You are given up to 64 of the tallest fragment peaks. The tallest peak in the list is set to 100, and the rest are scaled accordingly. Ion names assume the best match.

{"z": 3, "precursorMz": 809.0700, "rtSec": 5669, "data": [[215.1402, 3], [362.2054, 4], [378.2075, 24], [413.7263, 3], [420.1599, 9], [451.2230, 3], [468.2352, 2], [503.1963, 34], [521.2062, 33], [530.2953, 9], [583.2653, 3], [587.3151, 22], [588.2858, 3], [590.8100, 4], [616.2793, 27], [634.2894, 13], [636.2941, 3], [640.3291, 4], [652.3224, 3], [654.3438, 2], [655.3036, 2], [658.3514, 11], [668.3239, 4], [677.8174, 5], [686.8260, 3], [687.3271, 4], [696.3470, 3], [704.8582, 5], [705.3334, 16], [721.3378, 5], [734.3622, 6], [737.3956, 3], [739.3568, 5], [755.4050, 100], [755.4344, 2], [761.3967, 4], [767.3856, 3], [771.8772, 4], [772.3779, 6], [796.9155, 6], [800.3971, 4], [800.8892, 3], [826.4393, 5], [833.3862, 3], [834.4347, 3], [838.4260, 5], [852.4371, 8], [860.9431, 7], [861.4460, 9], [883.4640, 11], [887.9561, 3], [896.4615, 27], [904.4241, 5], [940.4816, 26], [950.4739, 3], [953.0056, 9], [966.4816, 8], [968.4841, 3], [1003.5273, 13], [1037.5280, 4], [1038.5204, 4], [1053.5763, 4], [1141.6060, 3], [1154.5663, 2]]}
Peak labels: 215.1402 = internal-IT, 362.2054 = y_4, 378.2075 = y_9++, 413.7263 = y_10++, 420.1599 = b_3, 503.1963 = b_4-H2O, 521.2062 = b_4, 530.2953 = y_6, 587.3151 = y_7, 616.2793 = b_5-H2O, 634.2894 = b_5, 658.3514 = y_8, 677.8174 = b_12-H2O++, 686.8260 = b_12++, 687.3271 = b_6-H2O, 696.3470 = y_16-NH3++, 704.8582 = y_16++, 705.3334 = b_6, 734.3622 = b_13-H2O++, 737.3956 = y_9-H2O, 755.4050 = y_9, 761.3967 = y_17++, 771.8772 = b_14++, 772.3779 = b_14++ 13C, 796.9155 = y_18++, 800.3971 = b_15++, 826.4393 = y_10, 833.3862 = b_7, 852.4371 = y_19-NH3++, 860.9431 = y_19++, 861.4460 = y_19++ 13C, 883.4640 = y_11, 887.9561 = y_20-NH3++, 896.4615 = y_20++, 904.4241 = b_8, 940.4816 = y_12, 953.0056 = y_21++, 1003.5273 = y_22++, 1053.5763 = y_13, 1141.6060 = y_24++, 1154.5663 = b_10
Hits:
  C(pyrocam)YITLAQALHMSLGGAPAGPAGTGK, 90%
Monoisotopic mass: 2424.1930 Da
Matched intensity: 86%
Backbone bonds with an ion: 18 of 24
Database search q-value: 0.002
Order not fixed by the main ion series: Y2-I3, M11-S12, P20-A21, G22-K25

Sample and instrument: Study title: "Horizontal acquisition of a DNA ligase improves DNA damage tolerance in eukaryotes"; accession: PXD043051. The sample was taken from Adineta vaga. Conditions of this sample: material: whole animal soluble protein extract. The digesting enzyme was trypsin. The mass spectrometer used for acquisition was timsTOF Pro.